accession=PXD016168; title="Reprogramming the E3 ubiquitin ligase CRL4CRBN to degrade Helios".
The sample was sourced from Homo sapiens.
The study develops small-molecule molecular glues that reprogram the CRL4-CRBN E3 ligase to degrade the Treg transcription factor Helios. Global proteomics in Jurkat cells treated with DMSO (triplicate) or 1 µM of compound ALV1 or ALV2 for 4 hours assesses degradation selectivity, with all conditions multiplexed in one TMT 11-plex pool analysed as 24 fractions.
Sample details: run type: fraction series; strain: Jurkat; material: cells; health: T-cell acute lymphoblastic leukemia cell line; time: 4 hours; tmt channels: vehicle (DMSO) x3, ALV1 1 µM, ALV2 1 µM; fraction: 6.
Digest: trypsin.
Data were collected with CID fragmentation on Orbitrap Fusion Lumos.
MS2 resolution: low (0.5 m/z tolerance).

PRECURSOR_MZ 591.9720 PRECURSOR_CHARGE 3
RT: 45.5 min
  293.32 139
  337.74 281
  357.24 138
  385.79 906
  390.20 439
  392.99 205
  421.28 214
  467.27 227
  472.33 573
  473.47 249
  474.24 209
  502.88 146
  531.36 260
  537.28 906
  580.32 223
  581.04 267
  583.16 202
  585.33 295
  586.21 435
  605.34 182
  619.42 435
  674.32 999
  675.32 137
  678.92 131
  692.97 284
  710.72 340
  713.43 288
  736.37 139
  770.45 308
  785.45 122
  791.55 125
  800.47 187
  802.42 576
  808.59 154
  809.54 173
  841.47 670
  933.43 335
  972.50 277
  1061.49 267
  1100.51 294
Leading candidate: [TMT6plex]-NQLQGAMQHFSQR [secure, 99%]
Elemental formula: C72[13C]4H121N24[15N]O22S | Monoisotopic mass: 1772.8943 Da | Error: -0.1 ppm | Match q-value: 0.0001 | Protein match: NEDD4-like E3 ubiquitin-protein ligase WWP2 (WWP2, O00308) | Organism: Homo sapiens | Observed mass: 1772.894 Da | Residues the ladder does not order: N1-Q2
Assigned peaks:
293.32 b3++
337.74 y5++
357.24 b4++
385.79 b5++
390.20 y3
421.28 b6++
467.27 y7++
472.33 b2
473.47 b2 iso1
502.88 y8++
531.36 y9++
537.28 y4
585.33 b3
586.21 parent-H2O+++
619.42 b9++
674.32 y5
675.32 y5 iso1
692.97 b10++
713.43 b4
736.37 b11++
770.45 b5
791.55 b12-H2O++
800.47 b12++
802.42 y6
841.47 b6
933.43 y7
972.50 b7
1061.49 y9
1100.51 b8